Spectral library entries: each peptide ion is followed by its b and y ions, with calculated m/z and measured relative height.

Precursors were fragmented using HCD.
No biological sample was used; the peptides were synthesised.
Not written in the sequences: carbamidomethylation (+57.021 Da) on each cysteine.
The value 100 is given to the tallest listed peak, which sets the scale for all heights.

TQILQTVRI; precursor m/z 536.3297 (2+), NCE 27
132.102 [1] y1
230.114 [95] b2
288.203 [6] y2
308.692 [1] y5^2
343.198 [28] b3
365.235 [1] y6^2
387.271 [4] y3
421.777 [1] y7^2
456.282 [5] b4
470.782 [3] b8^2
485.806 [2] y8^2
488.319 [18] y4
584.340 [1] b5
616.378 [42] y5
685.388 [1] b6
729.462 [76] y6
842.546 [100] y7
970.604 [1] y8

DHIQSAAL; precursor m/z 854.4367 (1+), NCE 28
253.093 [75] b2
366.177 [100] b3
494.236 [63] b4
581.268 [26] b5
652.305 [57] b6
723.342 [82] b7

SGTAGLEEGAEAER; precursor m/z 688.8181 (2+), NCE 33
145.061 [6] b2
175.119 [24] y1
246.108 [31] b3
317.146 [8] b4
374.167 [13] b5
375.199 [15] y3
487.251 [6] b6
575.278 [10] y5
632.300 [60] y6
761.342 [64] y7
890.385 [100] y8
1003.469 [31] y9
1060.491 [87] y10
1131.528 [27] y11

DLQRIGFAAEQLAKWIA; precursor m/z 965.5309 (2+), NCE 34
203.139 [3] y2
229.118 [4] b2
357.177 [3] b3
389.218 [6] y3
451.248 [5] b8^2
486.767 [9] b9^2
513.278 [16] b4
517.313 [22] y4
550.809 [1] y10^2
551.288 [22] b10^2
588.350 [6] y5
615.317 [29] b11^2
626.362 [14] b5
671.859 [21] b12^2
683.383 [7] b6
701.434 [2] y6
707.378 [8] b13^2
771.425 [5] b14^2
829.493 [1] y7
830.452 [14] b7
864.465 [100] b15^2
901.489 [16] b8
908.017 [3] y16^2
921.007 [34] b16^2
958.536 [1] y8
972.526 [19] b9
1100.610 [1] y10
1101.569 [24] b10
1229.627 [27] b11
1342.711 [19] b12
1413.749 [34] b13
1541.844 [4] b14

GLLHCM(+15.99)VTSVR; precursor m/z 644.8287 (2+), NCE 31
171.113 [14] b2
175.119 [25] y1
274.187 [4] y2
284.197 [4] b3
361.219 [10] y3
421.256 [21] b4
434.704 [3] y7^2
462.267 [15] y4
503.234 [100] y8^2
559.776 [35] y9^2
561.336 [14] y5
581.286 [11] b5
616.318 [6] y10^2
708.371 [13] y6
728.322 [3] b6
827.390 [3] b7
868.402 [53] y7
928.438 [2] b8
1005.460 [27] y8
1015.470 [1] b9
1118.545 [7] y9

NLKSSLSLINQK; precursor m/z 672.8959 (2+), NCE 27
147.113 [9] y1
228.134 [32] b2
275.171 [9] y2
356.229 [10] b3
389.214 [38] y3
422.250 [1] b8^2
443.261 [16] b4
478.792 [2] b9^2
502.298 [16] y4
530.293 [5] b5
535.814 [2] b10^2
559.332 [100] y10^2
599.843 [4] b11^2
615.382 [12] y5
615.874 [18] y11^2
643.377 [10] b6
702.414 [27] y6
730.409 [5] b7
815.499 [13] y7
843.493 [12] b8
902.531 [26] y8
956.578 [12] b9
989.563 [93] y9
1070.620 [5] b10
1117.658 [33] y10
1198.679 [4] b11

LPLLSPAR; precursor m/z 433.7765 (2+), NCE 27
175.119 [2] y1
211.144 [24] b2
272.166 [1] y5^2
324.228 [11] b3
328.708 [1] y6^2
343.209 [5] y3
377.235 [100] y7^2
430.241 [24] y4
437.312 [3] b4
524.344 [1] b5
543.325 [31] y5
656.409 [27] y6
753.462 [9] y7

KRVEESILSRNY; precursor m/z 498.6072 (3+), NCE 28
182.081 [9] y1
270.132 [1] y4^2
285.203 [1] b2
296.124 [1] y2
321.682 [5] b5^2
326.674 [16] y5^2
365.198 [15] b6^2
383.216 [3] y6^2
421.740 [26] b7^2
452.225 [6] y3
478.282 [8] b8^2
513.314 [3] b4
521.798 [2] b9^2
539.257 [72] y4
599.849 [3] b10^2
642.357 [9] b5
652.341 [100] y5
656.870 [9] b11^2
683.360 [2] y11^2
729.389 [25] b6
765.425 [10] y6
842.473 [23] b7
852.457 [6] y7